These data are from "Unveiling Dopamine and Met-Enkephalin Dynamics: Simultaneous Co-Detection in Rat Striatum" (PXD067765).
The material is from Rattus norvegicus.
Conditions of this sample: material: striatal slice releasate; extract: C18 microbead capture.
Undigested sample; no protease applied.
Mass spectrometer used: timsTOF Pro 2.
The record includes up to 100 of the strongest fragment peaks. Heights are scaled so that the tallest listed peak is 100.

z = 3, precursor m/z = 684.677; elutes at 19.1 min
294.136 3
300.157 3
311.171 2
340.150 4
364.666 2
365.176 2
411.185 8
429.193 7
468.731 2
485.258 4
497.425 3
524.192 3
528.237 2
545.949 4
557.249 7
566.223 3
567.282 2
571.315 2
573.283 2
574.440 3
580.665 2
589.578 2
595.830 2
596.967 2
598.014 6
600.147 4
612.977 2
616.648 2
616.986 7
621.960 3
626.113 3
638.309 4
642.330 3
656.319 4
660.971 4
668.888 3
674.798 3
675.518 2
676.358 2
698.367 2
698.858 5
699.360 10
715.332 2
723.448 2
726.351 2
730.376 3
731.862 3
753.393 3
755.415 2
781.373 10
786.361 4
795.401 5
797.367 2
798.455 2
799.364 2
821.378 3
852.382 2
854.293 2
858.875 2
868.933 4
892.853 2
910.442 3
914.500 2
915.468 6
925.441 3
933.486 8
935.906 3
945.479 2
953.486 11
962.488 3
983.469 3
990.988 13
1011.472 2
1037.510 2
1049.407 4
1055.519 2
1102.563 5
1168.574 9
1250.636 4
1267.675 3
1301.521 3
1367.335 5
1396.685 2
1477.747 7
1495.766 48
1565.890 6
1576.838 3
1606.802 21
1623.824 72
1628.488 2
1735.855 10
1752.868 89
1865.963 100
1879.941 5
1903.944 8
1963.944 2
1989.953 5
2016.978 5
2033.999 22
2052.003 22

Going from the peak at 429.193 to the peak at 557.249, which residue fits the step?
Between the peaks lies a gap of 128.056, matching glutamine (Q), for which the residue mass is 128.059.

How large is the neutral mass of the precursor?
The calculation (m/z − 1.00728) × 3 returns 2051.009 Da.

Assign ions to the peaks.
1865.963 [y15] | 1752.868 [y14] | 1623.824 [y13] | 1495.766 [y12] | 2052.003 [parent] | 1606.802 [y13-17] | 990.988 [y16^2+] | 953.486 [b16^2+] | 1735.855 [y14-17] | 781.373 [y6-18] | 1168.574 [y9] | 411.185 [b4-18] | 933.486 [y15^2+] | 1477.747 [y12-18] | 557.249 [b5] | 429.193 [b4] | 698.858 [y11^2+] | 638.309 [b6-18] | 656.319 [b6] | 1250.636 [y10-17] | 910.442 [y7-17] | 300.157 [b3] | 294.136 [y2] | 524.192 [y4] | 1267.675 [y10] | 1037.510 [y8-18] | 528.237 [y8^2+] | 1396.685 [y11] | 799.364 [y6] | 1055.519 [y8] | 1963.944 [y16-17]

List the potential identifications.
ADLEQVEVLQKKFDDFQ (99%)

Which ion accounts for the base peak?
Identity of m/z 1865.963: y15 - the last 15 residues (LEQVEVLQKKFDDFQ), charge 1+.

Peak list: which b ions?
b3, b4, b5, b6 and b16.